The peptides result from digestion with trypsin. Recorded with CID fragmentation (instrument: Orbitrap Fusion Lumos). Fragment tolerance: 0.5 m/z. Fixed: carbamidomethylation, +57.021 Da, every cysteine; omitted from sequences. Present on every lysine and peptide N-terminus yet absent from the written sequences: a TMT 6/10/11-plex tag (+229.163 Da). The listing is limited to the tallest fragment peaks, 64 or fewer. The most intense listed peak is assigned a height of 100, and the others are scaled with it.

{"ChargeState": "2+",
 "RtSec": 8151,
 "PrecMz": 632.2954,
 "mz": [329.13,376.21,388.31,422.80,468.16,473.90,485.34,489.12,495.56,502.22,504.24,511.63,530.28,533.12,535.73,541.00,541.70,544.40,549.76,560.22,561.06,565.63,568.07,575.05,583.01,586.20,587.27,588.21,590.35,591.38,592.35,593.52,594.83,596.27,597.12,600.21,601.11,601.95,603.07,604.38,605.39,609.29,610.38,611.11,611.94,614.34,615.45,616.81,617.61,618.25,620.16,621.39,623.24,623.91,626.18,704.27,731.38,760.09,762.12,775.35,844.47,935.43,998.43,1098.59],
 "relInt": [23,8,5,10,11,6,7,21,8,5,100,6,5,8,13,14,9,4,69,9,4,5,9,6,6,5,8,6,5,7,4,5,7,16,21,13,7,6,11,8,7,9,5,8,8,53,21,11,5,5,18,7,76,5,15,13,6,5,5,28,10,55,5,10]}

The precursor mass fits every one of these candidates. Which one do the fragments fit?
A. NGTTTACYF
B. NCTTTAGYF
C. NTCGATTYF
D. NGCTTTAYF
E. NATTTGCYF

A
Totals of matched b and y ions: 10 for A, 6 for B, 5 for C, 5 for D and 6 for E.

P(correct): 99%
Peak labels: 329.13 is y2; 489.12 is y3; 560.22 is y4; 502.22 is b3; 704.27 is b5; 775.35 is b6; 935.43 is b7; 1098.59 is b8; 485.34 is b3-NH3; 586.20 is b4-NH3; 623.24 is prec-H2O 2+; 561.06 is y4 isotope